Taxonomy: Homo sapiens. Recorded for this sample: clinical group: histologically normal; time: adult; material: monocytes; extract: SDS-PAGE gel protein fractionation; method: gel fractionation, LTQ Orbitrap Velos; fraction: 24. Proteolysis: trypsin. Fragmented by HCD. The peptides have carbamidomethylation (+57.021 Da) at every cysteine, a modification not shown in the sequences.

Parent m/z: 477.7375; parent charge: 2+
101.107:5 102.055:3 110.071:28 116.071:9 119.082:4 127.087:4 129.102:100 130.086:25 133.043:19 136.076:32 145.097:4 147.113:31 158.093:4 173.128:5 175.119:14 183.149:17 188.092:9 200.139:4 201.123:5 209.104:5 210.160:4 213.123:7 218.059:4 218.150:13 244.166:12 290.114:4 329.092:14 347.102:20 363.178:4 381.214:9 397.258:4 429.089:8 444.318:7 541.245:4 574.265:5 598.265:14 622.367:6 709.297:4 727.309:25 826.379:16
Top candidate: KVEGCYAK (0.90)
Molecular formula: C41H67N11O13S
Monoisotopic mass: 953.4641 Da
Mass error: -3.8 ppm
Intensity explained: 69%
Bond coverage: 7 of 7
Protein: Leukocyte surface antigen CD53 (CD53, P19397)
Protein's organism: Homo sapiens
Assigned peaks:
| m/z | ion |
|---|---|
| 147.113 | y1 |
| 218.150 | y2 |
| 381.214 | y3 |
| 541.245 | y4 |
| 598.265 | y5 |
| 727.309 | y6 |
| 826.379 | y7 |
| 574.265 | b5 |
| 129.102 | y1-H2O |
| 130.086 | y1-NH3 |
| 200.139 | y2-H2O |
| 201.123 | y2-NH3 |
| 709.297 | y6-H2O |
| 210.160 | b2-H2O |
| 101.107 | a1 |
| 329.092 | int EGC-H2O |
| 347.102 | int EGC |
| 102.055 | imm E |
| 133.043 | imm C(cam) |
| 136.076 | imm Y |